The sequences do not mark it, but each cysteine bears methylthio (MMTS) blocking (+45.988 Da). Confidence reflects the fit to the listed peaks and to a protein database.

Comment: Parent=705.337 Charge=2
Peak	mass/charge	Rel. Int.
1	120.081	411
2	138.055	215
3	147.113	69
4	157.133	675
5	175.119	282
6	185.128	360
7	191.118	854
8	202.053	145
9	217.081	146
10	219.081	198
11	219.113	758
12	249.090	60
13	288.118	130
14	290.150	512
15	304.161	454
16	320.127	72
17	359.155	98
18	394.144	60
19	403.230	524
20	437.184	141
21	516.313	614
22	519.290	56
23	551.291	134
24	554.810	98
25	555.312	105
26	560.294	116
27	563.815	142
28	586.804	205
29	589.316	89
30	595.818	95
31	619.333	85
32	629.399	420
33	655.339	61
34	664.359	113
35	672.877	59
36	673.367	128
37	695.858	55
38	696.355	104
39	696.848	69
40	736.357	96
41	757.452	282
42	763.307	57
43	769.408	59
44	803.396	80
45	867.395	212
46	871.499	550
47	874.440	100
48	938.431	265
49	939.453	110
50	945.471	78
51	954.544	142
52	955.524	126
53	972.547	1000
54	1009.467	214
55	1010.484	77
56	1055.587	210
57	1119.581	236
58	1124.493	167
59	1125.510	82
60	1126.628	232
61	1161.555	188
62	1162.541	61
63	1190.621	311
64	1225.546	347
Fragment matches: 147.11 y1, 157.13 a2, 185.13 b2, 589.32 y5, 736.36 y6, 803.40 y7-CH4SO, 867.40 y7, 938.43 y8, 945.47 y9-CH4SO, 1009.47 y9, 1124.49 y10, 1225.55 y11
Likeliest peptide: AITDAAMM(ox)AEELK
How sure: good, 90%
Could also be: AITDAAM(ox)MAEELK [speculative, 5%]
The peaks do not settle the modification site.
Elemental formula: C58H100N14O22S2
Theoretical neutral mass: 1408.6578 Da
Explained intensity: 19%
Bonds covered: 8 of 12
Precursor neutral mass: 1408.659 Da
Probable second peptide in the scan: AFAM(ox)TNQILVER/2 at m/z 704.87, with 175.12 y1, 219.11 b2, 290.15 b3, 304.16 y2, 403.23 y3, 437.18 b4, 516.31 y4, 629.40 y5, 757.45 y6, 871.50 y7, 972.55 y8, 1119.58 y9, 1190.62 y10

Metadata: The sample originates from Rattus norvegicus. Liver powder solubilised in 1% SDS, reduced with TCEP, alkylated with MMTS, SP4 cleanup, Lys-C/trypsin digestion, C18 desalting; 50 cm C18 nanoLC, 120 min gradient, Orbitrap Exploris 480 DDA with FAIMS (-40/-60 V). The sample: strain: BXH6 recombinant inbred; material: liver; genotype: Tuft1 nonsense mutant. Proteins were proteolysed with trypsin. Setup: Orbitrap Exploris 480, HCD.